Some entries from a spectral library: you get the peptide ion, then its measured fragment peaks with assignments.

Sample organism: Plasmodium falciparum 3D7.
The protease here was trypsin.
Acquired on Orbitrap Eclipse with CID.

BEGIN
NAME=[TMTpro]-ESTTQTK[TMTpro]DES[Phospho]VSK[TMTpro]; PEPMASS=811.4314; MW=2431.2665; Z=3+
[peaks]
1. (388.288, 4)
2. (434.258, 12) = b1
3. (451.321, 14) = y1
4. (521.292, 4) = b2
5. (538.354, 27) = y2
6. (622.338, 4) = b3
7. (637.422, 19) = y3
8. (691.912, 7) = y7-H3PO4(2+)
9. (692.902, 22) = b7(2+)
10. (706.444, 22) = y4-H3PO4
11. (723.386, 5) = b4
12. (741.410, 7) = b8-H2O(2+)
13. (742.436, 7) = y8-H3PO4(2+)
14. (746.085, 4)
15. (749.915, 5)
16. (750.415, 100) = b8(2+)
17. (753.414, 5)
18. (753.914, 7)
19. (758.095, 4)
20. (762.424, 50)
21. (764.097, 8)
22. (766.765, 15)
23. (784.776, 28)
24. (786.635, 10)
25. (786.885, 10)
26. (789.405, 5)
27. (793.413, 3)
28. (795.879, 16)
29. (796.130, 10)
30. (799.425, 10)
31. (814.937, 11) = b9(2+)
32. (817.476, 11)
33. (835.486, 38) = y5-H3PO4
34. (849.447, 33) = b10-H3PO4(2+)
35. (851.446, 9) = b5
36. (856.990, 4) = y10-H3PO4(2+)
37. (884.984, 3)
38. (898.982, 41) = b11-H3PO4(2+)
39. (907.514, 4) = y11-H3PO4(2+)
40. (915.454, 7) = y5-H2O
41. (933.478, 9)
42. (933.993, 4)
43. (942.503, 8) = b12-H3PO4(2+)
44. (950.514, 14) = y6-H3PO4
45. (951.029, 19) = y12-H3PO4(2+)
46. (952.491, 5) = b6
47. (982.481, 6) = b12-H2O(2+)
48. (1000.020, 5) = y12(2+)
49. (1015.548, 8)
50. (1044.066, 4)
51. (1048.491, 3) = y6
52. (1051.568, 10)
53. (1053.071, 11)
54. (1077.583, 4)
55. (1078.083, 12)
56. (1078.580, 19)
57. (1086.592, 21)
58. (1087.089, 79)
59. (1101.072, 5)
60. (1127.068, 3)
61. (1135.583, 4)
62. (1136.077, 11)
63. (1136.575, 17)
64. (1499.820, 4) = b8
END
Probability correct: 99%

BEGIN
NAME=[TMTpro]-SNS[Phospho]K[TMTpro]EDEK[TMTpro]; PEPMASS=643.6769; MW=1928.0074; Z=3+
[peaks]
1. (181.580, 7)
2. (181.590, 4)
3. (230.169, 5)
4. (305.215, 4) = intact tag
5. (388.287, 4)
6. (392.247, 4) = b1
7. (451.320, 14) = y1
8. (504.311, 12) = b4-H3PO4(2+)
9. (506.289, 7) = b2
10. (523.317, 3)
11. (533.285, 5)
12. (562.353, 8) = y2-H2O
13. (565.943, 3)
14. (568.832, 8) = b5-H3PO4(2+)
15. (575.311, 17) = b3-H3PO4
16. (580.363, 50) = y2
17. (594.846, 5)
18. (599.009, 6)
19. (601.016, 4)
20. (601.687, 7)
21. (605.015, 44)
22. (616.762, 4)
23. (617.022, 53)
24. (617.822, 9) = b5(2+)
25. (619.049, 4)
26. (626.346, 39) = b6-H3PO4(2+)
27. (627.797, 6)
28. (628.047, 7)
29. (628.872, 30) = y5(2+)
30. (631.670, 3)
31. (634.526, 4)
32. (635.352, 6)
33. (652.394, 5)
34. (663.382, 10) = y6-H3PO4(2+)
35. (675.334, 30) = b6(2+)
36. (690.867, 11) = b7-H3PO4(2+)
37. (695.391, 13) = y3
38. (699.872, 6)
39. (720.404, 10) = y7-H3PO4(2+)
40. (739.856, 9) = b7(2+)
41. (763.919, 8)
42. (799.937, 10)
43. (801.442, 20)
44. (812.908, 3)
45. (820.950, 3)
46. (824.432, 6) = y4
47. (825.957, 3)
48. (826.453, 8)
49. (826.946, 15)
50. (828.952, 10)
51. (829.453, 12)
52. (834.456, 4)
53. (834.962, 36)
54. (835.458, 87)
55. (835.955, 100)
56. (837.961, 88)
57. (849.453, 5)
58. (850.439, 7)
59. (875.936, 5)
60. (877.939, 5)
61. (883.951, 6)
62. (884.447, 18)
63. (886.951, 15)
64. (887.452, 19)
END
Probability correct: 99%

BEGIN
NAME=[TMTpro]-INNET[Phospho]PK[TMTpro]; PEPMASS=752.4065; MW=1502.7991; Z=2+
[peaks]
1. (305.215, 2) = intact tag
2. (388.289, 3)
3. (390.304, 3) = a1
4. (418.299, 10) = b1
5. (451.321, 6) = y1
6. (530.363, 2) = y2-H2O
7. (532.343, 4) = b2
8. (547.371, 2)
9. (548.374, 100) = y2
10. (631.411, 4) = y3-H3PO4
11. (646.385, 6) = b3
12. (681.408, 2)
13. (685.902, 2)
14. (686.397, 2)
15. (687.688, 2)
16. (689.422, 3)
17. (694.414, 15)
18. (694.908, 33)
19. (711.377, 3) = y3-H2O
20. (712.425, 23)
21. (713.734, 1)
22. (714.063, 4)
23. (719.730, 2)
24. (720.066, 11)
25. (720.347, 4)
26. (727.828, 2)
27. (729.393, 2) = y3
28. (733.349, 1)
29. (734.891, 3)
30. (742.444, 2)
31. (743.402, 5) = precursor-H2O(2+)
32. (743.896, 6) = precursor-NH3(2+)
33. (760.454, 2) = y4-H3PO4
34. (775.428, 8) = b4
35. (793.439, 2)
36. (840.442, 2)
37. (841.440, 6)
38. (857.464, 2)
39. (858.465, 99) = b5-H3PO4
40. (874.497, 1) = y5-H3PO4
41. (876.476, 2)
42. (939.417, 1) = b5-NH3
43. (955.519, 3) = b6-H3PO4
44. (956.440, 2) = b5
45. (971.514, 1)
46. (972.481, 1) = y5
47. (988.540, 8) = y6-H3PO4
48. (1086.516, 4) = y6
49. (1101.623, 1)
50. (1176.667, 2)
51. (1227.674, 1)
52. (1228.672, 2)
53. (1233.691, 1)
54. (1244.697, 6)
55. (1245.697, 10)
56. (1248.708, 4)
57. (1250.712, 5)
58. (1251.712, 10)
59. (1274.674, 1)
60. (1342.673, 2)
61. (1343.673, 3)
62. (1346.682, 2)
63. (1348.689, 2)
64. (1349.688, 4)
END
Probability correct: 99%